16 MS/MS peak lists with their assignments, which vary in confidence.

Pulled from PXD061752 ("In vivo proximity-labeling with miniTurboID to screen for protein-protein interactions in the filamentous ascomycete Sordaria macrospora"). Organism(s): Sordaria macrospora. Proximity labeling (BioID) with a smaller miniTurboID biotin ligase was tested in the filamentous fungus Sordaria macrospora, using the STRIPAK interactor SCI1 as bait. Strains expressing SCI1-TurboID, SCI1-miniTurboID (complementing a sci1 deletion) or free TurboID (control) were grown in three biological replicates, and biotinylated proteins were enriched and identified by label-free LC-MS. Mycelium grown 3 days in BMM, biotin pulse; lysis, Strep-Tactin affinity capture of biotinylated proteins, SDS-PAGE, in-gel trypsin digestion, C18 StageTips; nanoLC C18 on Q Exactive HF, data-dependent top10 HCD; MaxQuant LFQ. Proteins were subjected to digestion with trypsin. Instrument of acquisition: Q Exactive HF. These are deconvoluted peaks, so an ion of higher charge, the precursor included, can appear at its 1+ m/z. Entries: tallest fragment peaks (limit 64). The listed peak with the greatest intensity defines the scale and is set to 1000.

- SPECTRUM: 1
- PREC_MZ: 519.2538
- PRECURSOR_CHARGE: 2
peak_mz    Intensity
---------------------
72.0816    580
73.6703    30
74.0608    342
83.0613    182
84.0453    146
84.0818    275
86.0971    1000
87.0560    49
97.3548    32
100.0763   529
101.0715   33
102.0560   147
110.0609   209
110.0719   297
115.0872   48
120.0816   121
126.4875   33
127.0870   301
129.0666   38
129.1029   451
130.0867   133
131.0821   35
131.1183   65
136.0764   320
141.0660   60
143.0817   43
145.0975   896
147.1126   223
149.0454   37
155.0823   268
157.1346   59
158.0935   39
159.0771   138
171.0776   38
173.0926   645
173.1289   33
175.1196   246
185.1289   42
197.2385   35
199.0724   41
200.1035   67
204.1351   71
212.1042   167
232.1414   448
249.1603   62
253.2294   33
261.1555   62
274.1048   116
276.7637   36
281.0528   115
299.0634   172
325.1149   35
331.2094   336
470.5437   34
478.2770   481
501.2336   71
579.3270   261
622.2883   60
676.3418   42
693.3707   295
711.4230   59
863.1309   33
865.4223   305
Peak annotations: 175.1196 -> y1 +R | 232.1414 -> y2 +G | 331.2094 -> y3 +V | 478.2770 -> y4 +F | 579.3270 -> y5 +T | 693.3707 -> y6 +N | 865.4223 -> y8 +GD | 173.0926 -> b2 +AT | 158.0935 -> y1-NH3 | 676.3418 -> y6-NH3 | 155.0823 -> b2-H2O | 212.1042 -> b3-H2O | 145.0975 -> a2 | 131.0821 -> int(TG-CO) | 141.0660 -> int(TG-H2O) | 159.0771 -> int(TG) | 274.1048 -> int(TGD) | 72.0816 -> Imm-V | 74.0608 -> Imm-T | 87.0560 -> Imm-N | 120.0816 -> Imm-F
Proposed sequence: ATGDNTFVGR (secure)
Elemental formula: C43H68N14O16
Mass error: -0.7 ppm
Cleavages seen: 7 of 9
Organism: Sordaria macrospora
Cleavage: one end was not made by the enzyme

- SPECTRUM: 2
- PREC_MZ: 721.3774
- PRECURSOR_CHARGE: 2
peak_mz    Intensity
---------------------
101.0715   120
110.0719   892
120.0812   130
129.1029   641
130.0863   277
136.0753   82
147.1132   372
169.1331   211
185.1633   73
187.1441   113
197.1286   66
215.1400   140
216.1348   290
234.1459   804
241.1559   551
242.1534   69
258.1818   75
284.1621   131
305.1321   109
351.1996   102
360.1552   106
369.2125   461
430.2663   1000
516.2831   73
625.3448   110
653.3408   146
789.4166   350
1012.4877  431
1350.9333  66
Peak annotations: 147.1132 -> y1 +K | 234.1459 -> y2 +S | 430.2663 -> y4 +PV | 789.4166 -> y7 +PFD | 241.1559 -> b2 +[Formyl]-VL | 369.2125 -> b3 +Q | 516.2831 -> b4 +F | 653.3408 -> b5 +H | 1012.4877 -> b8 +PFD | 129.1029 -> y1-H2O | 130.0863 -> y1-NH3 | 216.1348 -> y2-H2O | 351.1996 -> b3-H2O | 625.3448 -> a5 | 169.1331 -> int(PV-CO) | 197.1286 -> int(PV) | 284.1621 -> int(PVS) | 360.1552 -> int(PFD) | 101.0715 -> Imm-Q | 110.0719 -> Imm-H | 120.0812 -> Imm-F
Proposed sequence: [Formyl]-VLQFHPFDPVSK (probable)
Elemental formula: C69H100N16O18
Mass error: +0.1 ppm
Cleavages seen: 7 of 11
Organism: Sordaria macrospora

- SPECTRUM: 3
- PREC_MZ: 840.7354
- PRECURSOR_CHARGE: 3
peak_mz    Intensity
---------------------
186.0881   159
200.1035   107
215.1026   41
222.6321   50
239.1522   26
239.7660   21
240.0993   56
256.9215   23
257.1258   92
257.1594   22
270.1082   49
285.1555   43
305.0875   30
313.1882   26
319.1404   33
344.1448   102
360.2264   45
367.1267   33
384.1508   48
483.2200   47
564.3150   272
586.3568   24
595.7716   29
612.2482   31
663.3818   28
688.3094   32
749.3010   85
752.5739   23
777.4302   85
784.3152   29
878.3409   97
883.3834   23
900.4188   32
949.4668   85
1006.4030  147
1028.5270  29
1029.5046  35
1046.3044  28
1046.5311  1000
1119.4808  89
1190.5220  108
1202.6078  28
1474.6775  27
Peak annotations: 360.2264 -> y3 +NVK | 564.3150 -> y5 +GF | 663.3818 -> y6 +V | 777.4302 -> y7 +N | 949.4668 -> y9 +GD | 1046.5311 -> y10 +P | 1202.6078 -> y12 +GV | 215.1026 -> b2 +[Formyl]-SV | 344.1448 -> b3 +E | 612.2482 -> b5 +MH | 749.3010 -> b6 +H | 878.3409 -> b7 +E | 1006.4030 -> b8 +Q | 1119.4808 -> b9 +L | 1190.5220 -> b10 +A | 595.7716 -> b10^2+ | 688.3094 -> b12^2+ +QG | 1474.6775 -> b13 +V | 1028.5270 -> y10-H2O | 1029.5046 -> y10-NH3 | 186.0881 -> int(QG) | 200.1035 -> int(AQ) | 257.1258 -> int(AQG) | 270.1082 -> int(PGD) | 285.1555 -> int(QGV) | 313.1882 -> int(QLA) | 319.1404 -> int(GFN) | 384.1508 -> int(PGDN) | 483.2200 -> int(PGDNV)
Proposed sequence: [Formyl]-SVEMHHEQLAQGVPGDNVGFNVK (probable)
Elemental formula: C108H166N32O36S
Mass error: -0.8 ppm
Cleavages seen: 16 of 22
Organism: Sordaria macrospora

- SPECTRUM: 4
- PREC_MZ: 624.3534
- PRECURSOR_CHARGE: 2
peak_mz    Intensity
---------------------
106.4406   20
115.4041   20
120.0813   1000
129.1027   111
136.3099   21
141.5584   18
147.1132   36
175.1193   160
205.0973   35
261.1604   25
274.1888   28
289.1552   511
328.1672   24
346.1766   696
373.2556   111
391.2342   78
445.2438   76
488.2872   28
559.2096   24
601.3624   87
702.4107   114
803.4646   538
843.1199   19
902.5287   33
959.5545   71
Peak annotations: 175.1193 -> y1 +R | 274.1888 -> y2 +V | 373.2556 -> y3 +V | 488.2872 -> y4 +D | 601.3624 -> y5 +L | 702.4107 -> y6 +T | 803.4646 -> y7 +T | 902.5287 -> y8 +V | 959.5545 -> y9 +G | 289.1552 -> b2 +[Formyl]-LF | 346.1766 -> b3 +G | 445.2438 -> b4 +V | 328.1672 -> b3-H2O | 261.1604 -> a2 | 205.0973 -> int(FG) | 120.0813 -> Imm-F
Proposed sequence: [Formyl]-LFGVTTLDVVR (probable)
Elemental formula: C57H94N14O17
Mass error: +0.1 ppm
Cleavages seen: 9 of 10
Organism: Sordaria macrospora

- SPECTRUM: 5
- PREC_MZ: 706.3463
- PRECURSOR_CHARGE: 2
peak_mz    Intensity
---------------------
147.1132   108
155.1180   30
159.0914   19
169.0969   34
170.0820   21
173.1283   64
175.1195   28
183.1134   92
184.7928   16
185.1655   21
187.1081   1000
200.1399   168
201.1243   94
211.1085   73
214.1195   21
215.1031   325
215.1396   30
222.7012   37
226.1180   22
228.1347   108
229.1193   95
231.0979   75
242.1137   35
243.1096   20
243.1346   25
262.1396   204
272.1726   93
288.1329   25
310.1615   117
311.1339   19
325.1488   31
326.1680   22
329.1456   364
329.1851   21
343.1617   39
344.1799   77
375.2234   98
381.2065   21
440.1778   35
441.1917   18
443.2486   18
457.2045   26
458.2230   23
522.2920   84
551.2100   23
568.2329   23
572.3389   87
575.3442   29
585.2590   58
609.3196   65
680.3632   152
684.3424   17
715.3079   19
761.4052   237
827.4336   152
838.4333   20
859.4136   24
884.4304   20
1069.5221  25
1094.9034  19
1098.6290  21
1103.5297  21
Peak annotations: 147.1132 -> y1 +K | 262.1396 -> y2 +D | 375.2234 -> y3 +I | 522.2920 -> y4 +F | 609.3196 -> y5 +S | 680.3632 -> y6 +A | 827.4336 -> y7 +F | 1069.5221 -> y9 +NQ | 229.1193 -> b2 +[Formyl]-SL | 343.1617 -> b3 +N | 457.2045 -> b4 +N | 585.2590 -> b5 +Q | 211.1085 -> b2-H2O | 325.1488 -> b3-H2O | 440.1778 -> b4-NH3 | 568.2329 -> b5-NH3 | 715.3079 -> b6-NH3 | 201.1243 -> a2
Proposed sequence: [Formyl]-SLNNQFASFIDK (favoured); S[Formyl]LNNQFASFIDK (outside chance)
The fragments leave the site open.
Organism: Homo sapiens

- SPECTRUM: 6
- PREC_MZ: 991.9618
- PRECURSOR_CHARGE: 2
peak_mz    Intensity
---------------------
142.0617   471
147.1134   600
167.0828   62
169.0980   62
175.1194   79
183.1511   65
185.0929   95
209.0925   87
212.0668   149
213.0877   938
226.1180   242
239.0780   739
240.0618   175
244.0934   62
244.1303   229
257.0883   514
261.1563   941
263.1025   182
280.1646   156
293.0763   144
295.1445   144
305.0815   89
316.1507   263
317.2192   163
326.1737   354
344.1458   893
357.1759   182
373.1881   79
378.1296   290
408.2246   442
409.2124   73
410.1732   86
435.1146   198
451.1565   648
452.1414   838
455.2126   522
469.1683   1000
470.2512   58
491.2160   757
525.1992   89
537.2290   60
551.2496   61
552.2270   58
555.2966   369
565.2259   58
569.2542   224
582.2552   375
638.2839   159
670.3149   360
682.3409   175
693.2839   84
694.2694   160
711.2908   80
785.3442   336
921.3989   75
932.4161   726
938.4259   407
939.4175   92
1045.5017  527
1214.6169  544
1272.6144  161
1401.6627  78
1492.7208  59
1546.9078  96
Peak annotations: 147.1134 -> y1 +K | 261.1563 -> y2 +N | 408.2246 -> y3 +F | 555.2966 -> y4 +F | 670.3149 -> y5 +D | 785.3442 -> y6 +D | 932.4161 -> y7 +F | 1045.5017 -> y8 +L | 1272.6144 -> y10 +NL | 1401.6627 -> y11 +E | 257.0883 -> b2 +[Formyl]-NN | 469.1683 -> b4 +PD | 582.2552 -> b5 +L | 711.2908 -> b6 +E | 938.4259 -> b8 +NL | 244.1303 -> y2-NH3 | 239.0780 -> b2-H2O | 240.0618 -> b2-NH3 | 451.1565 -> b4-H2O | 452.1414 -> b4-NH3 | 565.2259 -> b5-NH3 | 693.2839 -> b6-H2O | 694.2694 -> b6-NH3 | 921.3989 -> b8-NH3 | 185.0929 -> int(PD-CO) | 213.0877 -> int(PD) | 244.0934 -> int(EN) | 263.1025 -> int(FD) | 295.1445 -> int(FF) | 326.1737 -> int(PDL) | 357.1759 -> int(LEN) | 378.1296 -> int(FDD) | 410.1732 -> int(DFF) | 455.2126 -> int(PDLE) | 491.2160 -> int(LFDD) | 525.1992 -> int(FDDF) | 569.2542 -> int(PDLEN) | 682.3409 -> int(PDLENL)
Proposed sequence: [Formyl]-NNPDLENLLFDDFFNK (uncertain)

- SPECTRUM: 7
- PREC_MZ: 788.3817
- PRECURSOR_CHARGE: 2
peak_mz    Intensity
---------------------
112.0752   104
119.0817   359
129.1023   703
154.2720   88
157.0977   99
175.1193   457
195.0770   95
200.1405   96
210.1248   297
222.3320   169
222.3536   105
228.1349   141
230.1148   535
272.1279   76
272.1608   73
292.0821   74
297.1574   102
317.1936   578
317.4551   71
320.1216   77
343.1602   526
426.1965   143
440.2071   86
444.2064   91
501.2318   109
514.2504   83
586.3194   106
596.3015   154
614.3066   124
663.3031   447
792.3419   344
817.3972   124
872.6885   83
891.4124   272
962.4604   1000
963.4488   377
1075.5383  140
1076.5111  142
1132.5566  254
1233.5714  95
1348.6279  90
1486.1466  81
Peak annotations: 175.1193 -> y1 +R | 317.1936 -> y3 +AA | 663.3031 -> y7 | 792.3419 -> y8 +E | 891.4124 -> y9 +V | 962.4604 -> y10 +A | 1075.5383 -> y11 +I | 1132.5566 -> y12 +G | 1348.6279 -> y14 +DT | 157.0977 -> b1 +[Formyl]-K | 228.1349 -> b2 +A | 343.1602 -> b3 +D | 444.2064 -> b4 +T | 501.2318 -> b5 +G | 614.3066 -> b6 +I | 210.1248 -> b2-H2O | 426.1965 -> b4-H2O | 596.3015 -> b6-H2O | 129.1023 -> a1 | 200.1405 -> a2 | 586.3194 -> a6 | 272.1608 -> int(TGI)
Proposed sequence: [Formyl]-KADTGIAVEGSSDAAR (probable)
Elemental formula: C63H106N20O27
Mass error: -3.0 ppm
Cleavages seen: 11 of 15
Organism: Sordaria macrospora

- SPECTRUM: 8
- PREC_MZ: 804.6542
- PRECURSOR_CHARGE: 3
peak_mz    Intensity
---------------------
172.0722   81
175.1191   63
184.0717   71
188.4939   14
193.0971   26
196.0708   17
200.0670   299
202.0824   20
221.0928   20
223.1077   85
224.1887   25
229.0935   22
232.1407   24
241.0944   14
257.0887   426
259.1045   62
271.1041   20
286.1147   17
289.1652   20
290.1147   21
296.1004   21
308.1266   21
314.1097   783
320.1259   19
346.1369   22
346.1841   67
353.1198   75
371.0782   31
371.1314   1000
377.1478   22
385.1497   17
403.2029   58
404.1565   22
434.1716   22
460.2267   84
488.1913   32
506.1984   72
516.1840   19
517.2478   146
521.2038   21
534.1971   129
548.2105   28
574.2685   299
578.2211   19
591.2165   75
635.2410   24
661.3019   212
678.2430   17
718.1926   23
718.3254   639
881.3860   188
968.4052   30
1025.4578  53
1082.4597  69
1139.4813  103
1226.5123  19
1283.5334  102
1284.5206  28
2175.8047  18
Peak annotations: 175.1191 -> y1 +R | 232.1407 -> y2 +G | 289.1652 -> y3 +G | 346.1841 -> y4 +G | 403.2029 -> y5 +G | 460.2267 -> y6 +G | 517.2478 -> y7 +G | 574.2685 -> y8 +G | 661.3019 -> y9 +S | 718.3254 -> y10 +G | 881.3860 -> y11 +Y | 1082.4597 -> y14 +GGS | 1139.4813 -> y15 +G | 1226.5123 -> y16 +S | 1283.5334 -> y17 +G | 200.0670 -> b3 +[Formyl]-GGG | 257.0887 -> b4 +G | 314.1097 -> b5 +G | 371.1314 -> b6 +G | 534.1971 -> b7 +Y | 591.2165 -> b8 +G | 678.2430 -> b9 +S | 296.1004 -> b5-H2O | 353.1198 -> b6-H2O | 516.1840 -> b7-H2O | 172.0722 -> a3 | 229.0935 -> a4 | 286.1147 -> a5 | 506.1984 -> a7 | 184.0717 -> int(GSG-H2O) | 193.0971 -> int(GY-CO) | 202.0824 -> int(GSG) | 221.0928 -> int(GY) | 259.1045 -> int(GSGG) | 290.1147 -> int(YGS-H2O) | 308.1266 -> int(YGS)
Proposed sequence: [Formyl]-GGGGGGYGSGGSSYGSGGGSYGSGGGGGGGR (probable)
Elemental formula: C94H134N34O42
Mass error: +0.5 ppm
Cleavages seen: 22 of 30
Organism: Homo sapiens

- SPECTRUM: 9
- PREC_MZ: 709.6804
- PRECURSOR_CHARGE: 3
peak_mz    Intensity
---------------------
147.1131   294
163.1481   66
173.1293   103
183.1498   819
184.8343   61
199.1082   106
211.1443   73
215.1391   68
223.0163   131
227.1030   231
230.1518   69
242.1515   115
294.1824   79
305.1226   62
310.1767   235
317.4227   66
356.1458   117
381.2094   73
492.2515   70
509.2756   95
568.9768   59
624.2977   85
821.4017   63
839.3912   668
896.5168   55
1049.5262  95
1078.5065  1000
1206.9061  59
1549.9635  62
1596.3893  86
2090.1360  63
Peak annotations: 147.1131 -> y1 +K | 310.1767 -> y2 +Y | 381.2094 -> y3 +A | 509.2756 -> y4 +Q | 624.2977 -> y5 +D | 1078.5065 -> y9 | 230.1518 -> b2 +KT | 839.3912 -> b7 | 1049.5262 -> b9 +PI | 492.2515 -> y4-NH3 | 183.1498 -> int(PI-CO) | 199.1082 -> int(PE-CO) | 211.1443 -> int(PI) | 227.1030 -> int(PE) | 356.1458 -> int(PEE)
Proposed sequence: KTVEEDHPIPEEVDQAYK (probable)
Elemental formula: C93H143N23O34
Mass error: +1.2 ppm
Cleavages seen: 8 of 17
Organism: Sordaria macrospora
Cleavage: one end was not made by the enzyme

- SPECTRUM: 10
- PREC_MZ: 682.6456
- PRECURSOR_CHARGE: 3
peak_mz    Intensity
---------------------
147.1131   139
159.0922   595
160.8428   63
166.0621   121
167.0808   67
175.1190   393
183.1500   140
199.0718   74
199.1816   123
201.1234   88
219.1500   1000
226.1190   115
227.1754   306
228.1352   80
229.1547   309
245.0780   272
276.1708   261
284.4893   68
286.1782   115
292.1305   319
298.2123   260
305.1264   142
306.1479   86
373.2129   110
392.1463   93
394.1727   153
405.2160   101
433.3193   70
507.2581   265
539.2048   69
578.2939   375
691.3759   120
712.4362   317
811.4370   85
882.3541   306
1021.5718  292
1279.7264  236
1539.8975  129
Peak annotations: 175.1190 -> y1 +R | 882.3541 -> y7 | 166.0621 -> b1 +[Formyl]-H | 394.1727 -> b3 +VE | 507.2581 -> b4 +L | 578.2939 -> b5 +A | 691.3759 -> b6 +L | 298.2123 -> int(LAL) | 159.0922 -> Imm-W
Proposed sequence: [Formyl]-HVELALWDTAGQEDYDR (uncertain)

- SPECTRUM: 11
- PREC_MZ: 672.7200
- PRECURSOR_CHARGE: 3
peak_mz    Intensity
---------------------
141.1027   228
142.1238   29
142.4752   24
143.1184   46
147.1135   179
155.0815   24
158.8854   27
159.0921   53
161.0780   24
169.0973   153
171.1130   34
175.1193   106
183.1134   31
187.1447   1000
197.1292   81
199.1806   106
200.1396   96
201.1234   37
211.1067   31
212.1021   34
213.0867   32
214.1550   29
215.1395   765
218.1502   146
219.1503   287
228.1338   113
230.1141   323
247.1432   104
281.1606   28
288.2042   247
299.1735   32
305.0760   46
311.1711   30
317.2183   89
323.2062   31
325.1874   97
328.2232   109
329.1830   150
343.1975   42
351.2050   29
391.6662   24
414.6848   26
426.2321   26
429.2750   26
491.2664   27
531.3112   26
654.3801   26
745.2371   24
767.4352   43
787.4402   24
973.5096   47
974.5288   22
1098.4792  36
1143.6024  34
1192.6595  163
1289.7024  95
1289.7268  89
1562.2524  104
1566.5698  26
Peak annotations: -
Proposed sequence: unidentified

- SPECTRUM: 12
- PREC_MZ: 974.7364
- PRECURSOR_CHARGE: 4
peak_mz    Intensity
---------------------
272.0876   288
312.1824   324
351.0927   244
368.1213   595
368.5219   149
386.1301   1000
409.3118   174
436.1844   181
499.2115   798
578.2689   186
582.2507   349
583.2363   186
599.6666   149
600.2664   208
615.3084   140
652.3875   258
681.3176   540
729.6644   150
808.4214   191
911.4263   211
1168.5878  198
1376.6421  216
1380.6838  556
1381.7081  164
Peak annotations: 312.1824 -> y2 +HR | 652.3875 -> y5 +QLV | 1168.5878 -> y10 | 1380.6838 -> y12 +PD | 272.0876 -> b2 +[Formyl]-NE | 386.1301 -> b3 +N | 499.2115 -> b4 +I | 600.2664 -> b5 +T | 368.1213 -> b3-H2O | 582.2507 -> b5-H2O | 583.2363 -> b5-NH3 | 681.3176 -> b6-H2O | 1376.6421 -> b14-NH3
Proposed sequence: [Formyl]-NENITVVGGHSGVTIVPLFSQSNHPDLSSNDQLVHR (uncertain)

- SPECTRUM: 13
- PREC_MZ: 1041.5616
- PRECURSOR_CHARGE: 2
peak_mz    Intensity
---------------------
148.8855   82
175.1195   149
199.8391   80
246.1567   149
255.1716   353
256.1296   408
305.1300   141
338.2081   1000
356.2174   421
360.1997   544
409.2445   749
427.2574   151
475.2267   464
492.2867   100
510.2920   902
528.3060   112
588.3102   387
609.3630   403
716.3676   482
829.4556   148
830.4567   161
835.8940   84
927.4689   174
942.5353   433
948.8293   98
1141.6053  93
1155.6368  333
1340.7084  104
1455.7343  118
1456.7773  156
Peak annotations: 175.1195 -> y1 +R | 246.1567 -> y2 +A | 360.1997 -> y3 +N | 475.2267 -> y4 +D | 588.3102 -> y5 +I | 716.3676 -> y6 +Q | 829.4556 -> y7 +L | 942.5353 -> y8 +L | 1155.6368 -> y10 +NV | 1340.7084 -> y12 +NA | 1455.7343 -> y13 +D | 255.1716 -> b2 +[Formyl]-IL | 356.2174 -> b3 +T | 427.2574 -> b4 +A | 528.3060 -> b5 +T | 927.4689 -> b9 | 338.2081 -> b3-H2O | 409.2445 -> b4-H2O | 510.2920 -> b5-H2O | 609.3630 -> b6-H2O
Proposed sequence: [Formyl]-ILTATVDNANVLLQIDNAR (probable)
Elemental formula: C89H152N26O31
Mass error: -1.5 ppm
Cleavages seen: 15 of 18
Organism: Homo sapiens

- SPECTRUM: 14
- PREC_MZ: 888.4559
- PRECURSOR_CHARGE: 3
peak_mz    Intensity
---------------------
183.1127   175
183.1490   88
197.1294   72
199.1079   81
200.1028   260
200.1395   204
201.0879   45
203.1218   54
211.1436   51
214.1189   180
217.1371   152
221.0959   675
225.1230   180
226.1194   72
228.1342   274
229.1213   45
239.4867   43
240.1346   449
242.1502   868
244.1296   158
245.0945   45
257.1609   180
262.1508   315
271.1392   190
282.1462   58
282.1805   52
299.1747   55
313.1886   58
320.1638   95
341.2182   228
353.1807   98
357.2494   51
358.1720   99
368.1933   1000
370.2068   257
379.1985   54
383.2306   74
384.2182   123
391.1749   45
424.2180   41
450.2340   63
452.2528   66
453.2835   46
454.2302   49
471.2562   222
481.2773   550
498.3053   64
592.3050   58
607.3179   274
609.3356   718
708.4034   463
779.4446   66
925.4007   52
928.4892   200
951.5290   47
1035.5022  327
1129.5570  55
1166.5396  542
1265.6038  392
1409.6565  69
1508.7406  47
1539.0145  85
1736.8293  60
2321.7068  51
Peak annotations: 221.0959 -> y2 +AM | 320.1638 -> y3 +V | 928.4892 -> y9 | 242.1502 -> b2 +LQ | 341.2182 -> b3 +V | 607.3179 -> b5 +EH | 1035.5022 -> b9 | 1166.5396 -> b10 +M | 1265.6038 -> b11 +V | 1409.6565 -> b13 +SG | 1508.7406 -> b14 +V | 225.1230 -> b2-NH3 | 452.2528 -> b4-H2O | 226.1194 -> int(VSG-H2O) | 240.1346 -> int(PAA) | 244.1296 -> int(VSG) | 271.1392 -> int(GVN) | 282.1805 -> int(LPA) | 313.1886 -> int(AQL) | 358.1720 -> int(SGVN) | 368.1933 -> int(PAAQ) | 370.2068 -> int(QLQ) | 481.2773 -> int(PAAQL) | 609.3356 -> int(PAAQLQ)
Proposed sequence: LQVEHPTTEMVSGVNLPAAQLQVAM (probable)
Elemental formula: C115H191N31O37S2
Mass error: +0.0 ppm
Cleavages seen: 11 of 24
Organism: Sordaria macrospora
Cleavage: one end was not made by the enzyme

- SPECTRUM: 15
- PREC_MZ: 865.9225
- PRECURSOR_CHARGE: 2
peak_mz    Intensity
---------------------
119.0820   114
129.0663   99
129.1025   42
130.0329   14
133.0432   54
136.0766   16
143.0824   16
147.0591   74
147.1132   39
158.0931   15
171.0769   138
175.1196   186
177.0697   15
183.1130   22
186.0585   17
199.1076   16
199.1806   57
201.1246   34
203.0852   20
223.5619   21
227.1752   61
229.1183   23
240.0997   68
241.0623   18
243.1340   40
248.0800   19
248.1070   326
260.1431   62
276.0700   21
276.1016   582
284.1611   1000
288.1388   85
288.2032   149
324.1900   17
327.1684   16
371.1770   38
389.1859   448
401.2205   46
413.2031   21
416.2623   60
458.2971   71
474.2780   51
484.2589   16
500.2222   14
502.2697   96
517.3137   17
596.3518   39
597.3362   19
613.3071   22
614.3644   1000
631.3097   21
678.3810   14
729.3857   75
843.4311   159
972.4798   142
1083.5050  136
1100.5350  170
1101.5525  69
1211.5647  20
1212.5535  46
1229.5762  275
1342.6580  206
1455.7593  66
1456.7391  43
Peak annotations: 175.1196 -> y1 +R | 288.2032 -> y2 +L | 416.2623 -> y3 +Q | 517.3137 -> y4 +T | 614.3644 -> y5 +P | 729.3857 -> y6 +D | 843.4311 -> y7 +N | 972.4798 -> y8 +E | 1100.5350 -> y9 +Q | 1229.5762 -> y10 +E | 1342.6580 -> y11 +L | 1455.7593 -> y12 +L | 276.1016 -> b2 +TC[Propionamide] | 389.1859 -> b3 +L | 502.2697 -> b4 +L | 631.3097 -> b5 +E | 158.0931 -> y1-NH3 | 596.3518 -> y5-H2O | 597.3362 -> y5-NH3 | 1083.5050 -> y9-NH3 | 1211.5647 -> y10-H2O | 1212.5535 -> y10-NH3 | 371.1770 -> b3-H2O | 484.2589 -> b4-H2O | 613.3071 -> b5-H2O | 248.1070 -> a2 | 474.2780 -> a4 | 199.1076 -> int(PT) | 199.1806 -> int(LL-CO) | 227.1752 -> int(LL) | 243.1340 -> int(LE) | 260.1431 -> int(C[Propionamide]L-CO) | 288.1388 -> int(C[Propionamide]L) | 327.1684 -> int(PTQ) | 401.2205 -> int(C[Propionamide]LL)
Proposed sequence: TC[Propionamide]LLEQENDPTQLR (favoured)

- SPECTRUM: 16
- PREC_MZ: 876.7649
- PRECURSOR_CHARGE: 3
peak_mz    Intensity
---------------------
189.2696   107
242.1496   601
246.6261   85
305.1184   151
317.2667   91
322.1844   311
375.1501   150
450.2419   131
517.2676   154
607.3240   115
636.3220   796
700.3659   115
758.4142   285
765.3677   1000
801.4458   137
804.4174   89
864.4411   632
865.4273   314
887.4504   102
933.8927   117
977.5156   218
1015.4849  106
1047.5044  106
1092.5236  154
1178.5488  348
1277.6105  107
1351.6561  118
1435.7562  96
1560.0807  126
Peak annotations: 322.1844 -> y2 +FR | 450.2419 -> y3 +Q | 636.3220 -> y4 +W | 765.3677 -> y5 +E | 864.4411 -> y6 +V | 977.5156 -> y7 +L | 1351.6561 -> y11 | 242.1496 -> b2 +LQ | 607.3240 -> b5 +VEH | 1047.5044 -> b9 | 1178.5488 -> b10 +M | 1277.6105 -> b11 +V | 375.1501 -> int(TGTD)
Proposed sequence: LQVEHPVS[Formyl]EMVTGTDLVEWQFR (probable)
Elemental formula: C117H178N30O37S
Mass error: +1.5 ppm
Cleavages seen: 11 of 21
Organism: Sordaria macrospora